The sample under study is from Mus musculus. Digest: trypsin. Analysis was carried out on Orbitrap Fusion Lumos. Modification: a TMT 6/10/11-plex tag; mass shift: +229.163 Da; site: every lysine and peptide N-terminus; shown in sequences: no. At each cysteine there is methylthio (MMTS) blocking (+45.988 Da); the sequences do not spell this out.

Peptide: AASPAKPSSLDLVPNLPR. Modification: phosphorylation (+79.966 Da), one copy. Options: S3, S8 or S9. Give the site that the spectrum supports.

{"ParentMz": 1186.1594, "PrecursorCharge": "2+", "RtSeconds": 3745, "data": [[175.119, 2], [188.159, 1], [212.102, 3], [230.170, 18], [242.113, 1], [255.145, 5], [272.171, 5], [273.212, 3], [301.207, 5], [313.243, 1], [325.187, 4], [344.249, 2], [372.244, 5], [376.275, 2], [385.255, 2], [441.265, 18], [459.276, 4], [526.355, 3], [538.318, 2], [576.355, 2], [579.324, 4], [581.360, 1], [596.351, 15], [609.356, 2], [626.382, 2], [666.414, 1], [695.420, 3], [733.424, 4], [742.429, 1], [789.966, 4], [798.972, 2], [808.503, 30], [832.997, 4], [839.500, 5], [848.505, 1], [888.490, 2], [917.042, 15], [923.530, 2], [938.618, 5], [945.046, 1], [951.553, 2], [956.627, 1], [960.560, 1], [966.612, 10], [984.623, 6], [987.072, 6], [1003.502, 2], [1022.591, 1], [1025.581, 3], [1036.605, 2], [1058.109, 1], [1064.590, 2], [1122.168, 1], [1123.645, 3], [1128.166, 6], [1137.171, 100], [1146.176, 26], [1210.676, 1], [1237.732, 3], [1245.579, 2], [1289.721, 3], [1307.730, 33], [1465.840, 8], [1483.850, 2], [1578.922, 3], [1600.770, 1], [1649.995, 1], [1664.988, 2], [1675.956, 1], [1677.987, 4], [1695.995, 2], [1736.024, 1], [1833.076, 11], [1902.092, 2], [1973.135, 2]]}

Site: S3. Peptide: AAS[Phospho]PAKPSSLDLVPNLPR. What is seen for y15++ at 917.042, y12 at 1307.730 and y15 at 1833.076 fits S3 and does not fit S8. Judged by y15++ at 917.042, y12 at 1307.730 and y15 at 1833.076, the fit is to S3 and not to S9.

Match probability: 99%
Ion assignments:
175.119 → y1
272.171 → y2
385.255 → y3
596.351 → y5
695.420 → y6
808.503 → y7
923.530 → y8
1036.605 → y9
1123.645 → y10
1210.676 → y11
1307.730 → y12
1664.988 → y13
832.997 → y13++
1736.024 → y14
1833.076 → y15
917.042 → y15++
301.207 → b1
372.244 → b2
1064.590 → b6
888.490 → b13++
255.145 → y2-NH3
579.324 → y5-NH3
1289.721 → y12-H2O
1902.092 → y16-H3PO4
951.553 → y16-H3PO4++
1973.135 → y17-H3PO4
987.072 → y17-H3PO4++
441.265 → b3-H3PO4
538.318 → b4-H3PO4
609.356 → b5-H3PO4
966.612 → b6-H3PO4
1237.732 → b9-H3PO4
1465.840 → b11-H3PO4
733.424 → b11-H3PO4++
1578.922 → b12-H3PO4
789.966 → b12-H3PO4++
1677.987 → b13-H3PO4
839.500 → b13-H3PO4++
945.046 → b15-H3PO4++
273.212 → a1
344.249 → a2
1137.171 → p-H3PO4++
212.102 → internal PN
325.187 → internal PNL
526.355 → internal PAK
230.170 → whole tag